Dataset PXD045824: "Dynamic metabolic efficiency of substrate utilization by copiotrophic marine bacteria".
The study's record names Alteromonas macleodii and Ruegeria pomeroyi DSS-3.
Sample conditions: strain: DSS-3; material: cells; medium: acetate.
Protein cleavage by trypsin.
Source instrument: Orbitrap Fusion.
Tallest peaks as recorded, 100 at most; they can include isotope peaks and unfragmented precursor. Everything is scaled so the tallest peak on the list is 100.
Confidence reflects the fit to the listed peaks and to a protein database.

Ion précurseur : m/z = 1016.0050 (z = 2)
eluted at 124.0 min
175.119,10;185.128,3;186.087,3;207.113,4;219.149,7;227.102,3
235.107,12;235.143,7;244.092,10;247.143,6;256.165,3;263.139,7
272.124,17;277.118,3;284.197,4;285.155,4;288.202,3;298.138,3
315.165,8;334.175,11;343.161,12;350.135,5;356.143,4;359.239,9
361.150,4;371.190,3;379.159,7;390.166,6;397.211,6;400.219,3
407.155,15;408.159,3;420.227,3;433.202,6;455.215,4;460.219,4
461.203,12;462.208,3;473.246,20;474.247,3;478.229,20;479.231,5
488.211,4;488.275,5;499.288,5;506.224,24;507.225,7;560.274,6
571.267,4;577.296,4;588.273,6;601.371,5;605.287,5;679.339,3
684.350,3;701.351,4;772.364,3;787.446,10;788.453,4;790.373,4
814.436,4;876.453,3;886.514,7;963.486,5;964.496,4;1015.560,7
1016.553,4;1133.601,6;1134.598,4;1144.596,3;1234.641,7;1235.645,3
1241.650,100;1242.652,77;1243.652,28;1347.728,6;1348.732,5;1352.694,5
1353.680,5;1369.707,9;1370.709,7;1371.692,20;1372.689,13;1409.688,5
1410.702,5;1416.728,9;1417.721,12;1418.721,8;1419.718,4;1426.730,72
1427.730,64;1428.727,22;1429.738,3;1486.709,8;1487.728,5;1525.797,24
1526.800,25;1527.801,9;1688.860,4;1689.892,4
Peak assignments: 175.12 (y1) | 288.20 (y2) | 359.24 (y3) | 601.37 (y5) | 787.45 (y6) | 886.51 (y7) | 1144.60 (y9) | 1241.65 (y10) | 1369.71 (y11) | 1426.73 (y12) | 1525.80 (y13) | 1688.86 (y14) | 272.12 (b3) | 343.16 (b4) | 506.22 (b5) | 605.29 (b6) | 790.37 (b8) | 488.21 (b5-18) | 772.36 (b8-18) | 315.17 (a4) | 478.23 (a5) | 577.30 (a6) | 185.13 (AI internal) | 186.09 (GQ internal) | 207.11 (AY-28 internal) | 227.10 (PE internal) | 235.11 (AY internal) | 235.14 (YV-28 internal) | 244.09 (GDA internal) | 263.14 (YV internal) | 285.16 (VGQ internal) | 334.18 (AYV internal) | 350.14 (DAY internal) | 356.14 (PEE internal) | 407.16 (GDAY internal) | 455.22 (PEEV internal) | 408.16 (GDAY internal isotope) | 479.23 (a5 isotope) | 507.23 (b5 isotope) | 788.45 (y6 isotope) | 1242.65 (y10 isotope) | 1243.65 (y10 2nd isotope) | 1370.71 (y11 isotope) | 1427.73 (y12 isotope) | 1428.73 (y12 2nd isotope) | 1429.74 (y12 3rd isotope) | 1526.80 (y13 isotope) | 1527.80 (y13 2nd isotope)
Top candidate: VGDAYVGQPEEVWLEAIR (good)
Modified residues: none
Calculated mass: 2030.0109 Da
Mass error: -7.6 ppm
Matched intensity: 70%
Cleavages seen: 13 of 17
Source protein: Arginine--tRNA ligase (argS, Q5LQI6)
Residues: 217-234
Observed mass: 2029.995 Da